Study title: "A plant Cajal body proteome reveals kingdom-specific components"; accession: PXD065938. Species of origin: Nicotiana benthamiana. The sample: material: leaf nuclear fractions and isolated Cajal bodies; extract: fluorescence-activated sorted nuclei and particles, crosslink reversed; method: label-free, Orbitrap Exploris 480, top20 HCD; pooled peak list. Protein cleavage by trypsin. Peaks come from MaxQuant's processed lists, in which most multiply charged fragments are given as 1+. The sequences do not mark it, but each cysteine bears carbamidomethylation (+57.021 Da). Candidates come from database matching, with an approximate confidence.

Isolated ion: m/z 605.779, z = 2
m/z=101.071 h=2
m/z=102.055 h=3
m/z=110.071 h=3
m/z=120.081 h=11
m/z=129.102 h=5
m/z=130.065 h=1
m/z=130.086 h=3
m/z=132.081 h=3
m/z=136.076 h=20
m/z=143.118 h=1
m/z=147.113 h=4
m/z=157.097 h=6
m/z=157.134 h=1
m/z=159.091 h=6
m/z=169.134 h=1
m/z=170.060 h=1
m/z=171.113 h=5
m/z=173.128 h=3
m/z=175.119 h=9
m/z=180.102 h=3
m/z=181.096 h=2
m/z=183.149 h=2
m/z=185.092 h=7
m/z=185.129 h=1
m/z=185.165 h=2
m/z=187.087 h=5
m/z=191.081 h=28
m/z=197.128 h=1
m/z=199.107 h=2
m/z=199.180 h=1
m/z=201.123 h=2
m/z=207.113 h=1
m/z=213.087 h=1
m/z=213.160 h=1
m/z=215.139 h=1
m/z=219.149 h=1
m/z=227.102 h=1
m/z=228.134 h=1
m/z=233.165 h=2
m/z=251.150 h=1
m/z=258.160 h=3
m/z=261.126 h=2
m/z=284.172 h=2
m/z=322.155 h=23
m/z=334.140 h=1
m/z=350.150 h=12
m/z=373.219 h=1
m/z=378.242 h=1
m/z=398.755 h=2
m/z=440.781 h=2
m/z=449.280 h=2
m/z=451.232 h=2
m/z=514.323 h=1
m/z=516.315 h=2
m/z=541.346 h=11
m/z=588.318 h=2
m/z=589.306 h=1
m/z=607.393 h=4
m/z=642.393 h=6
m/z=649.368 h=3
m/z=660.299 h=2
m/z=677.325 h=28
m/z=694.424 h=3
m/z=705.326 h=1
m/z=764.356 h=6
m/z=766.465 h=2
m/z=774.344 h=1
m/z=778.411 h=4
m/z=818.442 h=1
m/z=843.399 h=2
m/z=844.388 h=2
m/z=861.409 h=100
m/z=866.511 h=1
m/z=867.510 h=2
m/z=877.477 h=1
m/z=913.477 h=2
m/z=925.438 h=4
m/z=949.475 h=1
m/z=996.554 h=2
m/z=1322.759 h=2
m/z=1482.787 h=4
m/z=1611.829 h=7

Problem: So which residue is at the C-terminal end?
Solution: Arginine [R].

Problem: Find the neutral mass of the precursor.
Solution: Take the m/z, subtract 1.00728, multiply what remains by 2, and you get 1209.543 Da.

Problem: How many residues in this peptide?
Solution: The peptide is 9 residues long.

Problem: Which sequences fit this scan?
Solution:
1) YWPSPEFER 99%

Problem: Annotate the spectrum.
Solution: [(102.055, "imm E"), (120.081, "imm F"), (136.076, "imm Y"), (157.097, "PS-28 internal"), (159.091, "imm W"), (175.119, "y1"), (185.092, "PS internal"), (199.107, "PE-28 internal"), (227.102, "PE internal"), (322.155, "a2"), (350.150, "b2"), (451.232, "y3"), (660.299, "y5-17"), (677.325, "y5"), (764.356, "y6"), (843.399, "y7-18"), (844.388, "y7-17"), (861.409, "y7")]

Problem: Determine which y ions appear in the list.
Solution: y1, y3, y5, y6 and y7.

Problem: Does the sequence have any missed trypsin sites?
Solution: None.